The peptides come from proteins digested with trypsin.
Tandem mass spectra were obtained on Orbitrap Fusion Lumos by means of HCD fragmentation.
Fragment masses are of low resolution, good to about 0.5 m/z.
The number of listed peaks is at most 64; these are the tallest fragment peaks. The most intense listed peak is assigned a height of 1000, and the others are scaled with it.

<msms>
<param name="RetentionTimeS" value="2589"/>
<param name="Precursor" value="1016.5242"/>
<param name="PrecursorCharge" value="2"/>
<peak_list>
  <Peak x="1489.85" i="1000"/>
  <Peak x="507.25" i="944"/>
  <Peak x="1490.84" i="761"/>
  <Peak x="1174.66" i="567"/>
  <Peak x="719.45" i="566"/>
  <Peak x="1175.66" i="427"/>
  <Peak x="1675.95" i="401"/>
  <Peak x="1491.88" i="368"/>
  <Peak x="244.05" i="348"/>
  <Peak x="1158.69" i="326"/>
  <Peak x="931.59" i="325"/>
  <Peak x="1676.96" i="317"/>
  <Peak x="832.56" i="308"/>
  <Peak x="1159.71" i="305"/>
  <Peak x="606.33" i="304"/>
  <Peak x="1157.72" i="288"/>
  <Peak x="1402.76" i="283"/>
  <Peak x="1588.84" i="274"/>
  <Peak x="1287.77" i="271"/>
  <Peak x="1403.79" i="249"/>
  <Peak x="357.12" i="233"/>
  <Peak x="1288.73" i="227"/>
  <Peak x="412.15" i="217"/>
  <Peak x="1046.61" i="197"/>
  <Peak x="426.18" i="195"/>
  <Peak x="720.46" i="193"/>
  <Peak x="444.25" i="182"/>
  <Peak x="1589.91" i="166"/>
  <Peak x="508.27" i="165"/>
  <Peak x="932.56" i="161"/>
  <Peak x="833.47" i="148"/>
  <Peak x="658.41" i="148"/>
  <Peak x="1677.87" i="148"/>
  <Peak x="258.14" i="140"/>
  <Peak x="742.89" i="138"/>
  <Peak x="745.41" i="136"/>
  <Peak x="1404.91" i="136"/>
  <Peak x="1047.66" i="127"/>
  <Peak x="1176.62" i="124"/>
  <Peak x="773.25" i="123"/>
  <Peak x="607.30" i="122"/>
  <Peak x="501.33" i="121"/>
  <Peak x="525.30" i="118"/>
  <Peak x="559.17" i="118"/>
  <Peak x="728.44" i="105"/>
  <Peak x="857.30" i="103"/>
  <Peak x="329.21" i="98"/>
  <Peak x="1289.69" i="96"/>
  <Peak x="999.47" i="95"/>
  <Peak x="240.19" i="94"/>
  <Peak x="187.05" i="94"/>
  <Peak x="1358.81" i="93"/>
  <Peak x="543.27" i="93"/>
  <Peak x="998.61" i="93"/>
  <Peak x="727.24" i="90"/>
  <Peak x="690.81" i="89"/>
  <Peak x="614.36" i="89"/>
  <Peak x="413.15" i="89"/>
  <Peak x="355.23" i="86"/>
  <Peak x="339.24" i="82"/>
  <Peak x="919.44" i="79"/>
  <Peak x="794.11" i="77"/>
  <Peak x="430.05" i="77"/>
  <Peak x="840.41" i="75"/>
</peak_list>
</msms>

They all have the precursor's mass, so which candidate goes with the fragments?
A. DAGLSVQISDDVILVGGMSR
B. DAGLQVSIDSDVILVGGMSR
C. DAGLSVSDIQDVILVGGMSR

Option C. Matched b and y fragment ions: 15 for A, 10 for B and 18 for C.

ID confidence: confident
Ion assignments:
m/z 187.05: b2
m/z 244.05: b3
m/z 329.21: a4
m/z 339.24: b4-H2O
m/z 357.12: b4
m/z 426.18: b5-H2O
m/z 444.25: b5
m/z 507.25: y5
m/z 508.27: y5 isotope
m/z 525.30: b6-H2O
m/z 543.27: b6
m/z 606.33: y6
m/z 607.30: y6 isotope
m/z 719.45: y7
m/z 720.46: y7 isotope
m/z 727.24: b8-H2O
m/z 745.41: b8
m/z 832.56: y8
m/z 833.47: y8 isotope
m/z 840.41: b9-H2O
m/z 931.59: y9
m/z 932.56: y9 isotope
m/z 1046.61: y10
m/z 1047.66: y10 isotope
m/z 1157.72: y11-NH3
m/z 1174.66: y11
m/z 1175.66: y11 isotope
m/z 1287.77: y12
m/z 1288.73: y12 isotope
m/z 1402.76: y13
m/z 1403.79: y13 isotope
m/z 1489.85: y14
m/z 1490.84: y14 isotope
m/z 1588.84: y15
m/z 1589.91: y15 isotope
m/z 1675.95: y16
m/z 1676.96: y16 isotope